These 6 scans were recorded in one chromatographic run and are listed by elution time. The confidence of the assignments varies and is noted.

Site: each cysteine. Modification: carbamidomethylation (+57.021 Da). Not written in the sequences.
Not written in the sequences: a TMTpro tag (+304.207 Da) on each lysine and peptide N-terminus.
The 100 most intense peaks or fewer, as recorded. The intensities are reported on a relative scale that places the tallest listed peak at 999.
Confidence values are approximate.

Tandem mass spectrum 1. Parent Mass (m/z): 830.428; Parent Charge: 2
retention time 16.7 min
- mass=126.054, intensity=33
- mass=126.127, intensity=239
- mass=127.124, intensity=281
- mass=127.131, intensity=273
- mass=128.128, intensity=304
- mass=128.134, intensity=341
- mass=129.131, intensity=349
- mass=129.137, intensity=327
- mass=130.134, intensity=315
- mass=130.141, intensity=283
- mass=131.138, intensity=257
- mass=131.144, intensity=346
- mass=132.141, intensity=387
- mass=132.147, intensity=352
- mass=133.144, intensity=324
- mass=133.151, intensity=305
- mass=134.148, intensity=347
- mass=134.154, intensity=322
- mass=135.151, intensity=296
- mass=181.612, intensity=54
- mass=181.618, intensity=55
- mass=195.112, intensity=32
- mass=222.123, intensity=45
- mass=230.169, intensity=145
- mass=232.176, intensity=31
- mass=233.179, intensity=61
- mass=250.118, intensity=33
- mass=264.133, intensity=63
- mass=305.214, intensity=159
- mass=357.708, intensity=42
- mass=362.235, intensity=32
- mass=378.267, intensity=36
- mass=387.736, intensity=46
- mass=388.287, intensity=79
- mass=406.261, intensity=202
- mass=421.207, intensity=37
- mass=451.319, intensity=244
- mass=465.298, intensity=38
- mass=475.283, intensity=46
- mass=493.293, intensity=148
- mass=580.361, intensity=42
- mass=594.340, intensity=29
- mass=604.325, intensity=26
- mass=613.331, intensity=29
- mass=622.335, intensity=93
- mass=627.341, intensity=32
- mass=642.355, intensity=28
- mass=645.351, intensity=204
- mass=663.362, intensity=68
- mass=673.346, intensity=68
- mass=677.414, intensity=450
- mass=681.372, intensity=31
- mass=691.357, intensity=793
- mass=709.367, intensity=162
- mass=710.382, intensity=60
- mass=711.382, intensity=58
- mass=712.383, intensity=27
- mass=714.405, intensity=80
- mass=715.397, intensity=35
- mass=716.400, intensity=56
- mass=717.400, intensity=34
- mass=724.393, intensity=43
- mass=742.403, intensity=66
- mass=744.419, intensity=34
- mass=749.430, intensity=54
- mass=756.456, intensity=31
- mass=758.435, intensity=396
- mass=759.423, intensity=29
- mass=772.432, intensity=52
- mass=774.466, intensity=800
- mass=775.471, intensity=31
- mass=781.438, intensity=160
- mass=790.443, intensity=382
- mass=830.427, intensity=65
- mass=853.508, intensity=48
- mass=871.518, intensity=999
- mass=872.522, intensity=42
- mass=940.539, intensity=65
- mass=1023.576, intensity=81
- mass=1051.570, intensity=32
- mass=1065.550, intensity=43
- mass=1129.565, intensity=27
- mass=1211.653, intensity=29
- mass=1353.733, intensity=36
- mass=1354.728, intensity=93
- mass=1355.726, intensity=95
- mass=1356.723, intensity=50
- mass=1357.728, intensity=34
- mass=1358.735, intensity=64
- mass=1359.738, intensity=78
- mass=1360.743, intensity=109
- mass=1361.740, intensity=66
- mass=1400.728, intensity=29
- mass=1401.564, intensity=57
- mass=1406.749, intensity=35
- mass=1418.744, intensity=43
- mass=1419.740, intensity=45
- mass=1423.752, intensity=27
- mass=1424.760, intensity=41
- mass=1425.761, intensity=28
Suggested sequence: no confident match

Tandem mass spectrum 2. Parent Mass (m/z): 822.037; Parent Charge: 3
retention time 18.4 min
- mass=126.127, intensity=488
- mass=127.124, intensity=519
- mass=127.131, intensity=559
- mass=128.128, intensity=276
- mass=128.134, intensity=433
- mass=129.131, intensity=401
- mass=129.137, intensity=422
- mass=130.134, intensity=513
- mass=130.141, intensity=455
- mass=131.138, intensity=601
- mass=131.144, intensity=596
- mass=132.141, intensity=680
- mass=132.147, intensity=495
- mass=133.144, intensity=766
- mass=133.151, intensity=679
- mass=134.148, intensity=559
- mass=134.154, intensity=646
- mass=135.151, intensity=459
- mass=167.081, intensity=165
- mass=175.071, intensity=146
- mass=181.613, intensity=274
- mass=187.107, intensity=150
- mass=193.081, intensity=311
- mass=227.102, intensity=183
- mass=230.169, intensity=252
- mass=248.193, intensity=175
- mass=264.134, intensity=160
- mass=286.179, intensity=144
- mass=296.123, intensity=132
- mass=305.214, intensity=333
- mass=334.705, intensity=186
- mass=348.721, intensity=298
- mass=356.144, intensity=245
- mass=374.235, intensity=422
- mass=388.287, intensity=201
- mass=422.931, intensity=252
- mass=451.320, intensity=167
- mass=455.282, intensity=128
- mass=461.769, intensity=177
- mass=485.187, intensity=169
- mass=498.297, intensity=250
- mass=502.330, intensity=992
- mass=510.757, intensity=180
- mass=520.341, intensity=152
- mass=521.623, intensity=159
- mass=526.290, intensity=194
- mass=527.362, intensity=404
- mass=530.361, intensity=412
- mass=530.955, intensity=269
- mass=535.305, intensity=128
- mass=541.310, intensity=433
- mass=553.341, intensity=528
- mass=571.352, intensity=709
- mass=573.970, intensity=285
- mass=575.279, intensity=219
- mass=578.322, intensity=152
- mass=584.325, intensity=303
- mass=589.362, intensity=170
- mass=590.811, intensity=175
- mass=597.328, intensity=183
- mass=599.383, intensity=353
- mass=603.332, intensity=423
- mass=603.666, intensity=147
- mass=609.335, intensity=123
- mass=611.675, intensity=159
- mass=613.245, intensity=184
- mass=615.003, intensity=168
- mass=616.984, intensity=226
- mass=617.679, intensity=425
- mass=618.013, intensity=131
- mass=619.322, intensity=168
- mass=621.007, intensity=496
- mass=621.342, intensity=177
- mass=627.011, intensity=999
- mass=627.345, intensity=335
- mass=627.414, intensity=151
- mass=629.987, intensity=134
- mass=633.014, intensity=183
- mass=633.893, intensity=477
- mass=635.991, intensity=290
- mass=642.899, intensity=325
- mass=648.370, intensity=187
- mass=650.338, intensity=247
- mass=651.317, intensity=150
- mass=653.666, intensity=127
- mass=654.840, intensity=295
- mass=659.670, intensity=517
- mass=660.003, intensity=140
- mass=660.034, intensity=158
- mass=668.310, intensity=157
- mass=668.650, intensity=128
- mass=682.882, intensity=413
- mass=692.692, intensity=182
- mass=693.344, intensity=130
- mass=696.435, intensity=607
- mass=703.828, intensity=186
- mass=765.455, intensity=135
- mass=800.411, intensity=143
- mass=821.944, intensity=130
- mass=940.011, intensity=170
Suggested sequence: unknown

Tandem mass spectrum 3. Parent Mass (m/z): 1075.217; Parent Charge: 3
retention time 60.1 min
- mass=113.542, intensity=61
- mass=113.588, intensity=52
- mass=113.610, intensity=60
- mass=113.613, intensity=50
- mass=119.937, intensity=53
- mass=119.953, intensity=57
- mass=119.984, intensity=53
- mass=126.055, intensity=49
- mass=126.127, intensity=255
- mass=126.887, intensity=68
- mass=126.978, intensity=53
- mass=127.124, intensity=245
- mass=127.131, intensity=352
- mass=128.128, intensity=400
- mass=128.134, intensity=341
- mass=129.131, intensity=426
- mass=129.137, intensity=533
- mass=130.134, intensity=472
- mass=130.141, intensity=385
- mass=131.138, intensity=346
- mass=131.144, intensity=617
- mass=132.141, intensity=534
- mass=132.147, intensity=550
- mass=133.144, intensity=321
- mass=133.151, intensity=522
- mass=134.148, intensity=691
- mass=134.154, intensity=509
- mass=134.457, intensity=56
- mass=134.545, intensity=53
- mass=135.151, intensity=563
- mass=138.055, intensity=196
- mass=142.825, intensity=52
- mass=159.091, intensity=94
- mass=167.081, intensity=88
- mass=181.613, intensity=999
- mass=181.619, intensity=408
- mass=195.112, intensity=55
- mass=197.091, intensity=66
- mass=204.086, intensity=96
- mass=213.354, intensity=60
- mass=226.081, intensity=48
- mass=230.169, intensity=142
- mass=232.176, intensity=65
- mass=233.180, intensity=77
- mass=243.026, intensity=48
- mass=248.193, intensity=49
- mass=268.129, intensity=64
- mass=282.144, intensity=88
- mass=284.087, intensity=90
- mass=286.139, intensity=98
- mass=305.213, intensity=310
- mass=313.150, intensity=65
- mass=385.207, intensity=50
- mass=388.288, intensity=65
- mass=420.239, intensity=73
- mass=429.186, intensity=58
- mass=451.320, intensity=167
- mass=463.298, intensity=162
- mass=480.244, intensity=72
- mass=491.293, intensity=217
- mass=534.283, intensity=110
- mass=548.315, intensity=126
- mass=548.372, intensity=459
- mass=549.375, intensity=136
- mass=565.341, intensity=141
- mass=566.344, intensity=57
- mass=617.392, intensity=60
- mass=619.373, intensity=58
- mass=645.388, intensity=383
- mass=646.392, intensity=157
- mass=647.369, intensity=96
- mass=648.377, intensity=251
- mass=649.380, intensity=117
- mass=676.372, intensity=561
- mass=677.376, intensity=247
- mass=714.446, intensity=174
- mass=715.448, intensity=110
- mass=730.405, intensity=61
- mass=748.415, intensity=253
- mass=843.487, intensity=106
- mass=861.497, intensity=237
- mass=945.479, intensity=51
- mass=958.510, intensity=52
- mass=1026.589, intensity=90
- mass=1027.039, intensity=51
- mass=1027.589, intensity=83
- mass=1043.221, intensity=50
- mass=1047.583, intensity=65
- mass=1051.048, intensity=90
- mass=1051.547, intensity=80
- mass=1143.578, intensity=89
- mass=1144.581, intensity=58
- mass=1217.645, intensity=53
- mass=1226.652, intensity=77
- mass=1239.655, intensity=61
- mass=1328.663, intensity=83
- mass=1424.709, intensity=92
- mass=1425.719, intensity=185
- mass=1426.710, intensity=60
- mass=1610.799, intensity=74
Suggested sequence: no reliable match

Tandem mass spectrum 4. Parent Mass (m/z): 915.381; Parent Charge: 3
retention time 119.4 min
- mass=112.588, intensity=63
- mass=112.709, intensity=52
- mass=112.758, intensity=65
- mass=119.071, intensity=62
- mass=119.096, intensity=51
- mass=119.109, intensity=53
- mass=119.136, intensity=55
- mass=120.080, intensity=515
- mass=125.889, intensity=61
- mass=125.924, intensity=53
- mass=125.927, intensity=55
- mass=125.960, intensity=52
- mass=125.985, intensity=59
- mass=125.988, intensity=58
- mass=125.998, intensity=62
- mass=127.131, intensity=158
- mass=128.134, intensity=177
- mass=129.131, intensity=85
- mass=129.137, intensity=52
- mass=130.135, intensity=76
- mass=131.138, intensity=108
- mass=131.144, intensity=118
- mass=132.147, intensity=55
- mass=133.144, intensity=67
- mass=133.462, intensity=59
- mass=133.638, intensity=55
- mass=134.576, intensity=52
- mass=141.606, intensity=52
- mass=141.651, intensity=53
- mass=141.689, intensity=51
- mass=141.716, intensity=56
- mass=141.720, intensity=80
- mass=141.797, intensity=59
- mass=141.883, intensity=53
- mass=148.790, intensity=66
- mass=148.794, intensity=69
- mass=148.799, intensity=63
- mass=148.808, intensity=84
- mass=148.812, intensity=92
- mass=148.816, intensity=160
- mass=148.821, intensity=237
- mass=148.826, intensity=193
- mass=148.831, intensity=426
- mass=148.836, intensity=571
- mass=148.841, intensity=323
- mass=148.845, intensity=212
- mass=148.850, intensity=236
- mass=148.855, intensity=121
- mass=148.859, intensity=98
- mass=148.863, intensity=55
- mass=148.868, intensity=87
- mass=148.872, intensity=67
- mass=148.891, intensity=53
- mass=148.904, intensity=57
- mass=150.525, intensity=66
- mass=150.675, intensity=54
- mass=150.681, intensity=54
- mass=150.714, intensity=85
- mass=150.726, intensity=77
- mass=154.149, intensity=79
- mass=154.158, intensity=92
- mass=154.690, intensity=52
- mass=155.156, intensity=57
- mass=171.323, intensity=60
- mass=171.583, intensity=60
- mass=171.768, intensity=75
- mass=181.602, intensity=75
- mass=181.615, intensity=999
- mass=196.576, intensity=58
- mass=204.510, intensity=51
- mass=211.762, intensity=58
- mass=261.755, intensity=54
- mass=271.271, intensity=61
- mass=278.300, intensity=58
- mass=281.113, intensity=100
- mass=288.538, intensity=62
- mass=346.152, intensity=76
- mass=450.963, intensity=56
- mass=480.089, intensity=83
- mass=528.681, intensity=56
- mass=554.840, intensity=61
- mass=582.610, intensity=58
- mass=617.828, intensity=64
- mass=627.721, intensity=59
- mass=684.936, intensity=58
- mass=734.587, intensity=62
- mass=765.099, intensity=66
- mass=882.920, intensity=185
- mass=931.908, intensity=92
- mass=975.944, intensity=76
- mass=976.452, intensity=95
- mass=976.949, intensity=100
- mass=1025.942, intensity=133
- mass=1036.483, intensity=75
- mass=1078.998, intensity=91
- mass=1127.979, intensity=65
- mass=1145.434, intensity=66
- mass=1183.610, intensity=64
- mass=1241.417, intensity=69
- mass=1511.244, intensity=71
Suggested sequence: unidentified

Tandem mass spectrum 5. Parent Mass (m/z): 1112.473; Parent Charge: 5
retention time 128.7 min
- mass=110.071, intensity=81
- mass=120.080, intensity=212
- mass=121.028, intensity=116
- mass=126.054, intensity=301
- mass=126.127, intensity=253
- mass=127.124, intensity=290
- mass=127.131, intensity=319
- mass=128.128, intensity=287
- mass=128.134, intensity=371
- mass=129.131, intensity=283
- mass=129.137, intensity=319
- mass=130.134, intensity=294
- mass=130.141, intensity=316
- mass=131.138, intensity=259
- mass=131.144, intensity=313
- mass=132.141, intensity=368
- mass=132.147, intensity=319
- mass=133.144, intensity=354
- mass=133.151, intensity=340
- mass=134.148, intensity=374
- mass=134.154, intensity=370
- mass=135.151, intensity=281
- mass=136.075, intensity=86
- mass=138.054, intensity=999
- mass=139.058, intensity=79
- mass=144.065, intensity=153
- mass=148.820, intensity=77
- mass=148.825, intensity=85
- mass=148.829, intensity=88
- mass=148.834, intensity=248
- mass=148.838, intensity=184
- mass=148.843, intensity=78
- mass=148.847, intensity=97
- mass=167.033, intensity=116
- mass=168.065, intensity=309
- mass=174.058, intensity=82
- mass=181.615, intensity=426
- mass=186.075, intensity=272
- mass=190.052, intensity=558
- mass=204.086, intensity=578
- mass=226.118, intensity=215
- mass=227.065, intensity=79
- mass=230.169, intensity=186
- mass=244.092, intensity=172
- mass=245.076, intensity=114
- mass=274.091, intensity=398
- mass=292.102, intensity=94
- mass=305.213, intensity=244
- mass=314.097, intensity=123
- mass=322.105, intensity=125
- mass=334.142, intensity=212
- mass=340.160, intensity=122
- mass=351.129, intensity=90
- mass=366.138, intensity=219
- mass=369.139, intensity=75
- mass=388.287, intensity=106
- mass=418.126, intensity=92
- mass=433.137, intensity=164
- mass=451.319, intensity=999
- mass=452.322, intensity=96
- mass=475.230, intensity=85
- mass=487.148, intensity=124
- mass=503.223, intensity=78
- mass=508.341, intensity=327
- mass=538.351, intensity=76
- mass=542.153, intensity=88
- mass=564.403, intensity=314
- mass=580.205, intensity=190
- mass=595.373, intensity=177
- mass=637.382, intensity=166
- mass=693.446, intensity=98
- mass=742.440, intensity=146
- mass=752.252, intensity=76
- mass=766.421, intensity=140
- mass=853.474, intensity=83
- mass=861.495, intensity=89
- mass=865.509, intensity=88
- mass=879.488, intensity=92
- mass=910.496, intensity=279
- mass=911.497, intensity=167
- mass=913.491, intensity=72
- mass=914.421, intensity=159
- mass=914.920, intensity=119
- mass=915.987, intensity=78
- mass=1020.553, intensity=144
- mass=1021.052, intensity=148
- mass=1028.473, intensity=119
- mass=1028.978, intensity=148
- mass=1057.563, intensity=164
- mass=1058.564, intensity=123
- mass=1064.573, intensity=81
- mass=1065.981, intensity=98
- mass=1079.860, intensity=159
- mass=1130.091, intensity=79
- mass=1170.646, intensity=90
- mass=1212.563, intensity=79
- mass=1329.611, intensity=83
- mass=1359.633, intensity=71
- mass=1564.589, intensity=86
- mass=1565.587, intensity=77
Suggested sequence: no confident match

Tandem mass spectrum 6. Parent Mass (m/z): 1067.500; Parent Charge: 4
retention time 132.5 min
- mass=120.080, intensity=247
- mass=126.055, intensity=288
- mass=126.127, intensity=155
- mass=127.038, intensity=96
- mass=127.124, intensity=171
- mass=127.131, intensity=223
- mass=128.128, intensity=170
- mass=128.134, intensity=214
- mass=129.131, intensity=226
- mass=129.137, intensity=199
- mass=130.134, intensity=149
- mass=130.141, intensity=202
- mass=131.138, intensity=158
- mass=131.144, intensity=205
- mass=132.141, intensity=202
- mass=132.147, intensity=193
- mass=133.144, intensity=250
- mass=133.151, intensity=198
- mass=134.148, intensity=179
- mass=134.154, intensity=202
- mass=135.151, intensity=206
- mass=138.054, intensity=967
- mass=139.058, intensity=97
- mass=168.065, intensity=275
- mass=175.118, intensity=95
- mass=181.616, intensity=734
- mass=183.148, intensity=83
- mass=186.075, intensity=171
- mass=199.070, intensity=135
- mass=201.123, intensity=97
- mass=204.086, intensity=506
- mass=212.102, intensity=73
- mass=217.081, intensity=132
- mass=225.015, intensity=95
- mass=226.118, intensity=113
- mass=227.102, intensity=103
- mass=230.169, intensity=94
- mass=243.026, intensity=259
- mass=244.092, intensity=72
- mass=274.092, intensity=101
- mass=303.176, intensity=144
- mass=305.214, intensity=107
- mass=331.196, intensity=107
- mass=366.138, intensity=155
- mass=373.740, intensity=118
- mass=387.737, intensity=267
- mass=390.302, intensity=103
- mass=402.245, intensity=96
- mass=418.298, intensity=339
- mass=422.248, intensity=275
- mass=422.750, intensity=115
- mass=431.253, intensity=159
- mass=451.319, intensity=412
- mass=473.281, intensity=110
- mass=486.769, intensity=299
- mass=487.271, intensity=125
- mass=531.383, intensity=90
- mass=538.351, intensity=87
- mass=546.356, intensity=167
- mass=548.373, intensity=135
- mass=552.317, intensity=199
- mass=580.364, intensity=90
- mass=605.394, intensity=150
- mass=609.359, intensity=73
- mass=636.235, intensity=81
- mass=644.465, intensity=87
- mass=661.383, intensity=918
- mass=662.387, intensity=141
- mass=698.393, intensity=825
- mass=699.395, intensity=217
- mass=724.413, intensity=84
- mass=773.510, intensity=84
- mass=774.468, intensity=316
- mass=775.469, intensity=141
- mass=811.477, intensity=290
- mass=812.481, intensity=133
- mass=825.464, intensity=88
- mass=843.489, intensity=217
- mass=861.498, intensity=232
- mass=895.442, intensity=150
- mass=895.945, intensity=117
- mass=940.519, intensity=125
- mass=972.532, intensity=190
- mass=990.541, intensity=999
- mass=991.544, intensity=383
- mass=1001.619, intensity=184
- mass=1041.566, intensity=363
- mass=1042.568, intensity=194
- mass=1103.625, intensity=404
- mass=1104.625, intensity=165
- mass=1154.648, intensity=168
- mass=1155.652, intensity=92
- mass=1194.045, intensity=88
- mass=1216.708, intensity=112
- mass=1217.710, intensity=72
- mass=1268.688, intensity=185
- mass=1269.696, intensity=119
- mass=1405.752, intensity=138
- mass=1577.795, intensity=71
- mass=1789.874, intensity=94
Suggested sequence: not identified

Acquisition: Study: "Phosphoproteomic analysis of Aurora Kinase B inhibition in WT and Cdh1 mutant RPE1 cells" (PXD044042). Taxonomy: Homo sapiens. Recorded for this sample: strain: RPE1; material: cells; tmt mix: wild type and Cdh1 mutant, barasertib and untreated. Digest: trypsin. Setup: Orbitrap Eclipse, HCD.